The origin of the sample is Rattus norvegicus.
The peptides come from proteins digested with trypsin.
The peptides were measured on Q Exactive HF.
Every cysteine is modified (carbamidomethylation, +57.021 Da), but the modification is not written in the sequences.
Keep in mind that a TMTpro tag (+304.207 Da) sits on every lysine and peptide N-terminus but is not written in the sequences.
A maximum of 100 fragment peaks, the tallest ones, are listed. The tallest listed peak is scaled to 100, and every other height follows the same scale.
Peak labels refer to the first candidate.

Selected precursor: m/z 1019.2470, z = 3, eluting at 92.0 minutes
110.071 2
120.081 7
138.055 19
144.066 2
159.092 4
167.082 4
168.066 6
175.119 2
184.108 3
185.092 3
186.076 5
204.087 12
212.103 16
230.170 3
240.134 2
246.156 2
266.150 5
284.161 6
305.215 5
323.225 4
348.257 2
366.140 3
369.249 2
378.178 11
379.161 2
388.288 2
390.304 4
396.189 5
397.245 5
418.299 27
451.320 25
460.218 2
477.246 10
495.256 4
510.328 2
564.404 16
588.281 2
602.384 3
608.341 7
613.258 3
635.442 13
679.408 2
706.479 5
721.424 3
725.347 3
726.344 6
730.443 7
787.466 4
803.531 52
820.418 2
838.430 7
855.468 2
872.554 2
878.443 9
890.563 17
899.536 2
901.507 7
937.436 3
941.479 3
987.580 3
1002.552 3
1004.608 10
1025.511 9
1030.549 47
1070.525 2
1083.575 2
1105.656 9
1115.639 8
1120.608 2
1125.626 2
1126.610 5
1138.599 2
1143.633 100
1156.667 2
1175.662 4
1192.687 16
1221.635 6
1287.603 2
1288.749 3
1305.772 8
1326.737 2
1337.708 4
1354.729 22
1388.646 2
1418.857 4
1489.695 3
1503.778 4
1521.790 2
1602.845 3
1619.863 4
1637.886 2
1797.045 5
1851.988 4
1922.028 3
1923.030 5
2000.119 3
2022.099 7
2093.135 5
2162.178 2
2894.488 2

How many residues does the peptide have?
A total of 24 residues.

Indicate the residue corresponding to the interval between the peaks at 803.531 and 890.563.
Here the gap is 87.032, a match for serine (S) with its residue mass of 87.032.

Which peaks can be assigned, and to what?
internal PS-H2O at 167.08; internal PN-CO at 184.11; internal PS at 185.09; internal PN at 212.10; internal PAA at 240.13; internal PSV-H2O at 266.15; internal PSV at 284.16; intact tag at 305.22; a1 at 390.30; internal PNPS at 396.19; internal PSVI at 397.25; b1 at 418.30; y1 at 451.32; internal PNPSV at 495.26; internal PSVIL at 510.33; y2 at 564.40; b3 at 602.38; internal PNPSVI at 608.34; internal PSQGNE at 613.26; y3 at 635.44; y4 at 706.48; b4 at 730.44; b5 at 787.47; y5 at 803.53; y6-H2O at 872.55; y6 at 890.56; b6 at 901.51; y7-NH3 at 987.58; a7 at 1002.55; y7 at 1004.61; b7 at 1030.55; y8 at 1105.66; a8 at 1115.64; b8-H2O at 1125.63; b8-NH3 at 1126.61; b8 at 1143.63; y9-NH3 at 1175.66; y9 at 1192.69; y10-NH3 at 1288.75; y10 at 1305.77; a10 at 1326.74; b10-NH3 at 1337.71; b10 at 1354.73; y11 at 1418.86; b12-NH3 at 1521.79; b13-H2O at 1619.86; b13 at 1637.89

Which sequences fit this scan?
LPSQGNELPNPSVILSTNSPAALK - very strong

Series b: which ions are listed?
b1, b3, b4, b5, b6, b7, b8, b10 and b13.